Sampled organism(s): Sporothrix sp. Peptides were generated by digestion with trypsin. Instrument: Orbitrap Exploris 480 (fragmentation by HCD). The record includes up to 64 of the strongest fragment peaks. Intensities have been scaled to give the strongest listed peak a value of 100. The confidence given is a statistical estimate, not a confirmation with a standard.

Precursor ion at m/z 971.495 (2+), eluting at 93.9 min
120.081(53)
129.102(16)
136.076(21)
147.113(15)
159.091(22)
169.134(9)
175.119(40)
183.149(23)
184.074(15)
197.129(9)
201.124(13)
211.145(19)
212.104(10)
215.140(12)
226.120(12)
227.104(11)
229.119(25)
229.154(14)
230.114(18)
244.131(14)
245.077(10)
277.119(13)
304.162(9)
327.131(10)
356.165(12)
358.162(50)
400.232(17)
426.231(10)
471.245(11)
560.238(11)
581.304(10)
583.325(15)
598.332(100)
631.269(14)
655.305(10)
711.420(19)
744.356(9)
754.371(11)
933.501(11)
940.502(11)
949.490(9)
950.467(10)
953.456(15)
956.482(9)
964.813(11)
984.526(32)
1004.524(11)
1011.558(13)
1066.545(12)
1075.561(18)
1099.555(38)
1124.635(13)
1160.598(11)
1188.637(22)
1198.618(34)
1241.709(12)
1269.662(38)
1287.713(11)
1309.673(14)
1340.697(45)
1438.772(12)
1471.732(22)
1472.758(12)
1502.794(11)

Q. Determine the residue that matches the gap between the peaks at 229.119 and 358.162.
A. The separation is 129.043, consistent with glutamate (E) at residue mass 129.043.

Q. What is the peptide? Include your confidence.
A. IDELMAAVDSWIPTPQR [almost certain]

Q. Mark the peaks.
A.
m/z 159.091: imm(W)
m/z 175.119: y1
m/z 183.149: internal IP-CO
m/z 201.124: a2
m/z 211.145: internal IP
m/z 226.120: internal PQ
m/z 229.119: b2
m/z 245.077: internal DE
m/z 358.162: b3
m/z 400.232: y3
m/z 471.245: b4
m/z 581.304: y5-NH3
m/z 598.332: y5
m/z 655.305: b6-H2O
m/z 711.420: y6
m/z 744.356: b7
m/z 984.526: y8
m/z 1099.555: y9
m/z 1198.618: y10
m/z 1269.662: y11
m/z 1340.697: y12
m/z 1471.732: y13

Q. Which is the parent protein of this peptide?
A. Elongation factor Tu (TUF1, A0ABP0C722, Sporothrix eucalyptigena), residues 236 to 252; the same sequence is also encoded elsewhere (other genes: 1).

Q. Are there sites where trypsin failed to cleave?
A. No.

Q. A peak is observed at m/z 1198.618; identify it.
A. The signal at m/z 1198.618 corresponds to y10, namely the last 10 residues (VDSWIPTPQR), charge 1+.

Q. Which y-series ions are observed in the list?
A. y1, y3, y5, y6, y8, y9, y10, y11, y12 and y13.